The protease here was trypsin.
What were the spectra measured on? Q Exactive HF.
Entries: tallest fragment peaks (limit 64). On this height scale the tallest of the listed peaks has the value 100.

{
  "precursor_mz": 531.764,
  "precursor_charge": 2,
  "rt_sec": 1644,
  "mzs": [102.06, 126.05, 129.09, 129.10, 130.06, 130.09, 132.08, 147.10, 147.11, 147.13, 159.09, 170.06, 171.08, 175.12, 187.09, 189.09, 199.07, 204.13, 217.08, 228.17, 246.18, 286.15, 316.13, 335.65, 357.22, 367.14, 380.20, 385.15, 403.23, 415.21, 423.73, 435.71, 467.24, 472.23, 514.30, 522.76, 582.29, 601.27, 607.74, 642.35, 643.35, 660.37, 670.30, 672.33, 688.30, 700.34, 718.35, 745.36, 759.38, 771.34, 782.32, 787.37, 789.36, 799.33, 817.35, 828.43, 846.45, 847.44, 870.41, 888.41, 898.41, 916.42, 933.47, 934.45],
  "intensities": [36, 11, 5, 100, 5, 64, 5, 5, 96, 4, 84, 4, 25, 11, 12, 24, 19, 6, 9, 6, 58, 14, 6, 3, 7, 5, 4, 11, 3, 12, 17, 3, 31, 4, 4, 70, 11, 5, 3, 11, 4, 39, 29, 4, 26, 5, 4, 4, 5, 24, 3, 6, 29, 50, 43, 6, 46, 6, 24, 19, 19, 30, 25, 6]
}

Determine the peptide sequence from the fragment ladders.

Precursor (2+) at m/z 531.764: neutral mass 1061.513 Da.

Starting from water plus a proton (19.018), the y series reads from the C-terminus:
y1 147.11: +128.09 = K
y2 246.18: +99.07 = V
y 660.37: +414.19 = residues not identified by this step
y 846.45: +186.08 = W
y 933.47: +87.02 = S
Mass difference, last y ion to MH+: 129.05 = E

We read the b series from the N-terminus, starting from a proton (1.007):
b2 217.08: +216.07 = maybe D + T, or E + S; order not shown
b 688.30: +471.22 = residues not identified by this step
b 817.35: +129.05 = E
b 916.42: +99.07 = V
Beyond the last b ion, up to the whole peptide (MH+, less water): 128.09 = K

b 688.30 plus y 660.37 differs from the neutral mass plus two protons by 285.14 = maybe E + R, or V + W; order not shown

That gives ESW<gap 285.14>EVK; these steps do not settle the rest.

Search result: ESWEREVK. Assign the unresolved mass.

- ER: calculated 285.144, observed 285.14
Peptide mass: 1061.514 Da (calculated).

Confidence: high
Annotated peaks: 102.06 a1 | 129.10 y1-H2O | 130.09 y1-NH3 | 147.11 y1 | 159.09 immonium W | 189.09 a2 | 199.07 b2-H2O | 217.08 b2 | 228.17 y2-H2O | 246.18 y2 | 286.15 internal-ER | 316.13 internal-WE | 335.65 b5-H2O++ | 357.22 y3-H2O | 385.15 b3-H2O | 415.21 y6-NH3++ | 423.73 y6++ | 467.24 y7++ | 472.23 internal-WER | 514.30 y4-NH3 | 522.76 prec-H2O++ | 601.27 internal-WERE | 642.35 y5-H2O | 643.35 y5-NH3 | 660.37 y5 | 670.30 b5-H2O | 688.30 b5 | 789.36 a6 | 799.33 b6-H2O | 817.35 b6 | 828.43 y6-H2O | 846.45 y6 | 898.41 b7-H2O | 916.42 b7 | 933.47 y7